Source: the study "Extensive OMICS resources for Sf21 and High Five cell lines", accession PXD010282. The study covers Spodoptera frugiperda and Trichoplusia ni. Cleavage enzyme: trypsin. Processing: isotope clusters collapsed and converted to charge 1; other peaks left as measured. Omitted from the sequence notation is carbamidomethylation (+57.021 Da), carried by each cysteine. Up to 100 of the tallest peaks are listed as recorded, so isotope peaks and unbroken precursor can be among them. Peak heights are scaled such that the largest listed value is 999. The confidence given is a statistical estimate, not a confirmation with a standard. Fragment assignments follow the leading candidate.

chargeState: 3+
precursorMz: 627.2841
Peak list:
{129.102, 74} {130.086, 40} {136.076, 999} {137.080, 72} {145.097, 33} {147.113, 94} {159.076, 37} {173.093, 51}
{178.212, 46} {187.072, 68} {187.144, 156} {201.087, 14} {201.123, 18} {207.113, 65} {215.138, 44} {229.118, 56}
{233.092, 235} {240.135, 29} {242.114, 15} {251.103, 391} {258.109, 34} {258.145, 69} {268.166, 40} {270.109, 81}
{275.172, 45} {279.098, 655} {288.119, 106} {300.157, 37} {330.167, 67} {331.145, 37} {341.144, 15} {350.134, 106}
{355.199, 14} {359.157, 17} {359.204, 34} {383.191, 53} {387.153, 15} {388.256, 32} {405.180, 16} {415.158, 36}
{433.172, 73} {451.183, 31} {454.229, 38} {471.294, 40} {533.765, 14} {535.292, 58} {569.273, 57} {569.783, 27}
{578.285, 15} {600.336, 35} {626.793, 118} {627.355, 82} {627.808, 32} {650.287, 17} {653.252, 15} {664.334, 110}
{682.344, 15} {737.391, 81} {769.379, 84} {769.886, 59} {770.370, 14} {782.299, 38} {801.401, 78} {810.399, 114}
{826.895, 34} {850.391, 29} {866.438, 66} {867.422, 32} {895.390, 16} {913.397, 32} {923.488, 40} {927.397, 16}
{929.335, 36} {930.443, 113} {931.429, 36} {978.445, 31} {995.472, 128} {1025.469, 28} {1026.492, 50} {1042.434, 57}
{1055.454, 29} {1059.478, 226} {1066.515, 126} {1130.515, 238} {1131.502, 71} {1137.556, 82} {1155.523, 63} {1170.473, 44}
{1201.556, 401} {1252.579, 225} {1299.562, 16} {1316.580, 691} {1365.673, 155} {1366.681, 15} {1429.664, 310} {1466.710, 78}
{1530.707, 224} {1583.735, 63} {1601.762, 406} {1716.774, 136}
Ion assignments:
147.113 y1
275.172 y2
388.256 y3
535.292 y4
664.334 y5
801.401 y6
930.443 y7
1059.478 y8
1130.515 y9
1201.556 y10
1316.580 y11
1429.664 y12
1530.707 y13
1601.762 y14
1716.774 y15
279.098 b2
350.134 b3
451.183 b4
129.102 y1-H2O
130.086 y1-NH3
258.145 y2-NH3
471.294 y4-CH4SO
600.336 y5-CH4SO
737.391 y6-CH4SO
866.438 y7-CH4SO
1066.515 y9-CH4SO
1137.556 y10-CH4SO
1252.579 y11-CH4SO
1299.562 y11-NH3
650.287 y11-NH3++
1365.673 y12-CH4SO
1466.710 y13-CH4SO
1583.735 y14-H2O
433.172 b4-H2O
251.103 a2
145.097 internal AT-CO
159.076 internal DA-CO
173.093 internal AT
187.072 internal DA
187.144 internal TI-CO
201.087 internal AE
201.123 internal ID-CO
215.138 internal TI
229.118 internal ID
258.109 internal DAA
270.109 internal DAT-H2O
288.119 internal DAT
300.157 internal IDA
330.167 internal TID
387.153 internal DAAE
136.076 immonium Y
137.080 immonium Y isotope
1366.681 y12-CH4SO isotope
Call: YDATIDAAEEHEM[+15.9949]LQK
Est. probability: 99%
Monoisotopic mass: 1878.8306 Da
Bond coverage: 15 of 15
Species: Trichoplusia ni
Measured neutral mass: 1878.830 Da
Residues whose order the peaks leave open: none